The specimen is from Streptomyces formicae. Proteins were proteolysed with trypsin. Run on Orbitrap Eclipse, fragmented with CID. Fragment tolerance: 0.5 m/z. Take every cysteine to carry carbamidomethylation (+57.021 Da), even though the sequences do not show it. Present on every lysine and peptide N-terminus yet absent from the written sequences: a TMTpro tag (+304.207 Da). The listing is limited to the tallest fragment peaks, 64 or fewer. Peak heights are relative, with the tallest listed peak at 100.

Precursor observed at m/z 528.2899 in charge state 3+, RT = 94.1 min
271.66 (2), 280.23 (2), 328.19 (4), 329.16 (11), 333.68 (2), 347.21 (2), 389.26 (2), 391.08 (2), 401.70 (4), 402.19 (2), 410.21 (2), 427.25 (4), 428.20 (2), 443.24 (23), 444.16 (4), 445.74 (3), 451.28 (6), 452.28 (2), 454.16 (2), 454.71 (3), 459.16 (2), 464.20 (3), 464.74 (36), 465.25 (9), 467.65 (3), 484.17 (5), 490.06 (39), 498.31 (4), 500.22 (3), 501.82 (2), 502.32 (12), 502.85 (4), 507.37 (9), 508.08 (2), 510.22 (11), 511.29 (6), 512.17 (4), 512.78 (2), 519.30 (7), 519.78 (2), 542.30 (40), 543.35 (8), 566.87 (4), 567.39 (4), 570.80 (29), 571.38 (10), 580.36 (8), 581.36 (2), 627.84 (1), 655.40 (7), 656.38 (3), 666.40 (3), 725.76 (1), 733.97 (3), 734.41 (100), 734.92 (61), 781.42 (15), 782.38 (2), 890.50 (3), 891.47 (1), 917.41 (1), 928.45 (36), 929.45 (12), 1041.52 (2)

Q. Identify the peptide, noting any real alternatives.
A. DFVDFIVNGRP (prob. 0.99)

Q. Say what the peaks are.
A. 329.16 (y3) | 443.24 (y4) | 542.30 (y5) | 655.40 (y6) | 328.19 (y6^2) | 401.70 (y7^2) | 567.39 (b2) | 666.40 (b3) | 781.42 (b4) | 928.45 (b5) | 464.74 (b5^2) | 1041.52 (b6) | 570.80 (b7^2) | 734.41 (b10^2) | 444.16 (y4 isotope) | 543.35 (y5 isotope) | 782.38 (b4 isotope) | 929.45 (b5 isotope)

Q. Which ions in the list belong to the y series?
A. y3, y4, y5, y6 and y7.

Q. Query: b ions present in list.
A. b2, b3, b4, b5, b6, b7 and b10.